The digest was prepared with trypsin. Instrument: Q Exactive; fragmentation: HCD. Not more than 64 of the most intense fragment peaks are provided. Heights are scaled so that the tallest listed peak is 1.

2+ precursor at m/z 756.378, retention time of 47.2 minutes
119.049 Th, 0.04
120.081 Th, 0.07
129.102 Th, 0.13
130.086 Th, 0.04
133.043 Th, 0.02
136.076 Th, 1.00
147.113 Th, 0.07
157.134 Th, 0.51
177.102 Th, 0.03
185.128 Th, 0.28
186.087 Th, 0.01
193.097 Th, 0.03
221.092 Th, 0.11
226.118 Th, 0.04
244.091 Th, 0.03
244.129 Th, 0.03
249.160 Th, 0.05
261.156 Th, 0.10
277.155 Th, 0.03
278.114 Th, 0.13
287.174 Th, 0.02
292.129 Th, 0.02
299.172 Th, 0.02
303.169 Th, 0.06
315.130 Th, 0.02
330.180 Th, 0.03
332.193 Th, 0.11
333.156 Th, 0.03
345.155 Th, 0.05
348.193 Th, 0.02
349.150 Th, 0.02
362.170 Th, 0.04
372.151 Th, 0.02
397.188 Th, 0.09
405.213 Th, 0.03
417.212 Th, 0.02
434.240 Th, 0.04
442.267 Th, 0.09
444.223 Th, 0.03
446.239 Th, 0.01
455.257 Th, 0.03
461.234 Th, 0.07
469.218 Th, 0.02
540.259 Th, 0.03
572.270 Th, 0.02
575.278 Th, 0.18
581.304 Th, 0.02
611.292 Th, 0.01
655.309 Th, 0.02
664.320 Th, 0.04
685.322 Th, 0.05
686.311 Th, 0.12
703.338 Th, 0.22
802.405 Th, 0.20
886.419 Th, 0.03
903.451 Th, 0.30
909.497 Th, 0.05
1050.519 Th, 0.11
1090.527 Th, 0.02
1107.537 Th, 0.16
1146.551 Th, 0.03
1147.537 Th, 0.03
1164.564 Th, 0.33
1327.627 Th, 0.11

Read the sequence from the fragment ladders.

The precursor at m/z 756.378, charge 2+, has a neutral mass of 1510.741 Da.

y series | from C-terminus | start H2O + H+ (19.018):
y1 147.113: +128.095 = K
y2 261.156: +114.043 = N
y3 332.193: +71.037 = A
y4 461.234: +129.041 = E
y5 575.278: +114.044 = N
y6 703.338: +128.060 = Q
y7 802.405: +99.067 = V
y8 903.451: +101.046 = T
y9 1050.519: +147.068 = F
y10 1107.537: +57.018 = G
y11 1164.564: +57.027 = G
y12 1327.627: +163.063 = Y
From: last y ion; to: whole peptide (MH+); difference: 184.12 = a gap, perhaps A + L/I

The b-ion series, read from the N-terminus, with a start of 1.007 (one proton):
b2 185.128: +184.121 = a gap, perhaps A + L/I
b3 348.193: +163.065 = Y
b4 405.213: +57.020 = G

Together the steps give [184.121 Da]YGGFTVQNEANK, with each open stretch written as its mass.

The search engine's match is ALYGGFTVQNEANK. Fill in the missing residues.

184.121: AL, 184.121 by calculation
The peptide's calculated mass is 1510.742 Da.

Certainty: high
Ion assignments: 147.113 [y(1)]; 261.156 [y(2)]; 332.193 [y(3)]; 461.234 [y(4)]; 575.278 [y(5)]; 703.338 [y(6)]; 802.405 [y(7)]; 903.451 [y(8)]; 1050.519 [y(9)]; 1107.537 [y(10)]; 1164.564 [y(11)]; 1327.627 [y(12)]; 664.320 [y(12)^2]; 185.128 [b(2)]; 348.193 [b(3)]; 405.213 [b(4)]; 129.102 [y(1)-H2O]; 130.086 [y(1)-NH3]; 244.129 [y(2)-NH3]; 685.322 [y(6)-H2O]; 686.311 [y(6)-NH3]; 886.419 [y(8)-NH3]; 1146.551 [y(11)-H2O]; 1147.537 [y(11)-NH3]; 655.309 [y(12)-H2O^2]; 330.180 [b(3)-H2O]; 444.223 [b(5)-H2O]; 157.134 [a(2)]; 186.087 [internal AN]; 193.097 [internal YG-CO]; 221.092 [internal YG]; 244.091 [internal NE]; 249.160 [internal LY-CO]; 277.155 [internal LY]; 278.114 [internal YGG]; 315.130 [internal NEA]; 372.151 [internal QNE]; 120.081 [imm. F]; 136.076 [imm. Y]